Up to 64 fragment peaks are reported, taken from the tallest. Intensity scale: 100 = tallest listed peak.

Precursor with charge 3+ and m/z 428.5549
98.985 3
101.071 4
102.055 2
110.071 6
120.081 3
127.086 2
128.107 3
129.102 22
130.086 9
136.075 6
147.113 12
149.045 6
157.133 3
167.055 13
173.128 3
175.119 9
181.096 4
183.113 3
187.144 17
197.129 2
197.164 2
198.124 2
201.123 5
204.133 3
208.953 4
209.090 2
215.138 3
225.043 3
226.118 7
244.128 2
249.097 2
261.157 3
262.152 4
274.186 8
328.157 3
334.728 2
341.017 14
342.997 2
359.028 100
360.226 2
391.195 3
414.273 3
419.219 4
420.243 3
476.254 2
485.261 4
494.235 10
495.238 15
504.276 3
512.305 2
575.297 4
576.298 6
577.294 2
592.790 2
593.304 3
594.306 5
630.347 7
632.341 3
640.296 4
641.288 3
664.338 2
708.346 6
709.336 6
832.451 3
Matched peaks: 101.071 Q immonium, 110.071 H immonium, 120.081 F immonium, 173.128 a(2), 175.119 y(1), 183.113 b(2)-18, 201.123 b(2), 274.186 y(2), 592.790 y(10)(2+), 664.338 y(5)
Top candidate: VTGPQHFQDVR - probable, 90%
Mods: none | Formula: C56H86N18O17 | Calculated monoisotopic mass: 1282.6418 Da | Error: +0.8 ppm | Share of listed intensity explained: 11% | Bond coverage: 5 of 10 | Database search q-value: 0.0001 | Taxon: Mus musculus

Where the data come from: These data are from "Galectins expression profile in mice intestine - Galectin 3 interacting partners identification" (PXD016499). Source organism: Mus musculus. Sample details: strain: C57BL/6; material: jejunum enterocytes. The protease here was trypsin. The fragmentation method was HCD.